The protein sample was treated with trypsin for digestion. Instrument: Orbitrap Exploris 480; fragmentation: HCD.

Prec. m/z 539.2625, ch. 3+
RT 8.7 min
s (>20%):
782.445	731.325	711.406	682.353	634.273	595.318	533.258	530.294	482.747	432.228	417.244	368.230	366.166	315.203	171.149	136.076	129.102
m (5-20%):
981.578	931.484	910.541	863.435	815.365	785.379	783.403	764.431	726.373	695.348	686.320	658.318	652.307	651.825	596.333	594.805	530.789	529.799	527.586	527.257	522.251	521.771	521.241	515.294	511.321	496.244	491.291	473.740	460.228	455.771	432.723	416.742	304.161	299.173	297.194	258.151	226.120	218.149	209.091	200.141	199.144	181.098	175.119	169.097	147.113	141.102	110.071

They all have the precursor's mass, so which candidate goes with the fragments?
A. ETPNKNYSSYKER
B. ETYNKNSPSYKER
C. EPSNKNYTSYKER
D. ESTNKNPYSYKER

Candidate C. Totals of matched b and y ions: 4 for A, 4 for B, 9 for C and 4 for D.

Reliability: almost certain, 99%
What each peak is: y5 682.35; parent-H2O³⁺ 533.26; imm(Y) 136.08; y4 595.32; y1 175.12; b6-H2O 652.31; y6 783.40; y12³⁺ 496.24; b7-H2O 815.37; b2-H2O 209.09; y11²⁺ 695.35; y7²⁺ 473.74; y2 304.16; y9²⁺ 594.81; y10²⁺ 651.83